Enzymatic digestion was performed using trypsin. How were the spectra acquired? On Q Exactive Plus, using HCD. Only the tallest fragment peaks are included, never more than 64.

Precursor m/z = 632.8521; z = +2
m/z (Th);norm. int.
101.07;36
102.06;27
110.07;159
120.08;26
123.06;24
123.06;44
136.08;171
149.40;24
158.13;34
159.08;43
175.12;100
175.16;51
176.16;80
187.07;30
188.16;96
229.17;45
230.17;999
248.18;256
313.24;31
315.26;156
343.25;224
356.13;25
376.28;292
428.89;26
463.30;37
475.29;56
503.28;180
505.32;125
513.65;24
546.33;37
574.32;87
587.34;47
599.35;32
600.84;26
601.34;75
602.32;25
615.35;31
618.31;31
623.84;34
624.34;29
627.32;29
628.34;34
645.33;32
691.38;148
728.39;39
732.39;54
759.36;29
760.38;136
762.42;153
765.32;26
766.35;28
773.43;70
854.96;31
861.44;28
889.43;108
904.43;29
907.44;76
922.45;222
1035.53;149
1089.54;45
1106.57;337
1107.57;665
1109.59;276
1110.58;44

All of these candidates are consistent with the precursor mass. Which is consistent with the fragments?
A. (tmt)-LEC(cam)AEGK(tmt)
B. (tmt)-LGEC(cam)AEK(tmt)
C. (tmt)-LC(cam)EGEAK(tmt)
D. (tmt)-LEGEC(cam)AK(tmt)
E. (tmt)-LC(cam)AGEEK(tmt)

Answer: E
Count of matched b and y ions: 4 for A, 6 for B, 6 for C, 4 for D and 10 for E.

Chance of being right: 0.99
Peak labels: 102.06 is imm. E; 230.17 is intact tag; 315.26 is a1; 343.25 is b1; 376.28 is y1; 475.29 is a2; 503.28 is b2; 505.32 is y2; 546.33 is a3; 574.32 is b3; 623.84 is prec-H2O++; 624.34 is prec-NH3++; 691.38 is y4; 732.39 is a5; 760.38 is b5; 762.42 is y5; 861.44 is a6; 889.43 is b6; 904.43 is y6-H2O; 922.45 is y6